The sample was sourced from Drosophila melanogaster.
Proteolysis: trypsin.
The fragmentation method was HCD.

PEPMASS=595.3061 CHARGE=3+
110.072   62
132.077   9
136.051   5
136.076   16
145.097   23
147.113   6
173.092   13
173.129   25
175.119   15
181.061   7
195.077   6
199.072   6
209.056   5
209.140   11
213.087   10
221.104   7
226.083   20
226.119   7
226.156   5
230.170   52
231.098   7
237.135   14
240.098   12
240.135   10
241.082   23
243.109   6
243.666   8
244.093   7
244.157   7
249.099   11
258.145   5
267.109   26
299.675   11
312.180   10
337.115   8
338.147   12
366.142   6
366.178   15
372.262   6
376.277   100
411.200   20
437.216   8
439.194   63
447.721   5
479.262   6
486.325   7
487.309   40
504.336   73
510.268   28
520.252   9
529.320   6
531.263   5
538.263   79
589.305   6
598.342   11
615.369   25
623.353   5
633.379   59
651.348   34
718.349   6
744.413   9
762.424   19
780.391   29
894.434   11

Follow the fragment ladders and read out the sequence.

The precursor ion (m/z 595.3061, charge 3+) has a neutral mass of 1782.896 Da.

y series, read from the C-terminus, starting from water plus a proton (19.018):
y1 376.277: +357.259 = K(+229.16)
y2 504.336: +128.059 = Q
y3 633.379: +129.043 = E
y4 762.424: +129.045 = E
Gap between the last y ion and the whole peptide (MH+): 1021.48 = a stretch of undetermined residues

In the b series, reading runs from the N-terminus and begins at a proton (1.007):
b2 173.092: +172.085 = maybe A + T; order not shown
b4 439.194: +266.102 = maybe E + H; order not shown
b5 538.263: +99.069 = V
b6 651.348: +113.085 = L/I
b7 780.391: +129.043 = E
b8 894.434: +114.043 = N

Across the two ladders, b 894.434 to the complement of y 762.424: 128.05 = Q

Reading, N- to C-terminus: (172.085 Da)(266.102 Da)VLENQEEQK(+229.16) (unresolved stretches are given as masses). L = Leu or Ile.

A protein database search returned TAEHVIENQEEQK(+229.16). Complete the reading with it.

Gap 172.085 -> TA (172.085)
Gap 266.102 -> EH (266.102)
Peptide mass: 1782.895 Da (calculated).

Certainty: 99%
Explained peaks:
ion	m/z
imm H	110.072
a2	145.097
b2	173.092
internal HV-CO	209.140
internal EN-H2O	226.083
tag ion	230.170
internal HV	237.135
internal NQ	243.109
internal EN	244.093
y2-NH3++	244.157
internal EH-H2O	249.099
internal EH	267.109
internal AEH	338.147
internal EHV	366.178
y1	376.277
a4	411.200
internal AEHV	437.216
b4	439.194
b8++	447.721
internal EHVI	479.262
y2-H2O	486.325
y2-NH3	487.309
y2	504.336
a5	510.268
b5-H2O	520.252
b5	538.263
precursor-H2O+++	589.305
y3-H2O	615.369
a6	623.353
y3	633.379
b6	651.348
y4-H2O	744.413
y4	762.424
b7	780.391
b8	894.434